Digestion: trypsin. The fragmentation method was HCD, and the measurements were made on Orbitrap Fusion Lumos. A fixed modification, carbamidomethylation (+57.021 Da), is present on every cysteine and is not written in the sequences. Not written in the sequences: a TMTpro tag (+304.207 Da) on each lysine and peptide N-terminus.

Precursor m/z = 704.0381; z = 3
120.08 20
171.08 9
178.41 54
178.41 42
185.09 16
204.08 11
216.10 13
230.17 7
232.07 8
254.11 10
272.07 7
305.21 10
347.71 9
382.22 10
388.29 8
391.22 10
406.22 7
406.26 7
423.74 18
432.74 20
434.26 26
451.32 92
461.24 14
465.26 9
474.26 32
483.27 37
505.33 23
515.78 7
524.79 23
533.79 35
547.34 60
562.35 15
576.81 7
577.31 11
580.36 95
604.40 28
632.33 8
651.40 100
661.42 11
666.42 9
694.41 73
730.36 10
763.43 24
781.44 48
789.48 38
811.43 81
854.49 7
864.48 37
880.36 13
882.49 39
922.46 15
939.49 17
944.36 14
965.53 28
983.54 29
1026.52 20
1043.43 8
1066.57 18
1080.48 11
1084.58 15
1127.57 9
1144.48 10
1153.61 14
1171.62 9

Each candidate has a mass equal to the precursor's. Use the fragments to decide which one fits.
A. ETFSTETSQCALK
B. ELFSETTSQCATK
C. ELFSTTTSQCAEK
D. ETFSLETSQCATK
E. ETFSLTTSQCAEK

C = ELFSTTTSQCAEK. Matches (b and y ions) = 2 for A, 5 for B, 16 for C, 3 for D and 13 for E.

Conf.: 0.99
Marked peaks:
* 451.32 = y1
* 580.36 = y2
* 651.40 = y3
* 811.43 = y4
* 406.22 = y4(2+)
* 939.49 = y5
* 1026.52 = y6
* 1127.57 = y7
* 434.26 = b1
* 547.34 = b2
* 694.41 = b3
* 781.44 = b4
* 882.49 = b5
* 983.54 = b6
* 1084.58 = b7
* 1171.62 = b8
* 562.35 = y2-18
* 922.46 = y5-17
* 461.24 = y5-18(2+)
* 763.43 = b4-18
* 864.48 = b5-18
* 965.53 = b6-18
* 1066.57 = b7-18
* 1153.61 = b8-18
* 406.26 = a1
* 666.42 = a3
* 854.49 = a5
* 204.08 = CA-28 internal
* 216.10 = SQ internal
* 232.07 = CA internal
* 120.08 = imm(F)
* 305.21 = intact tag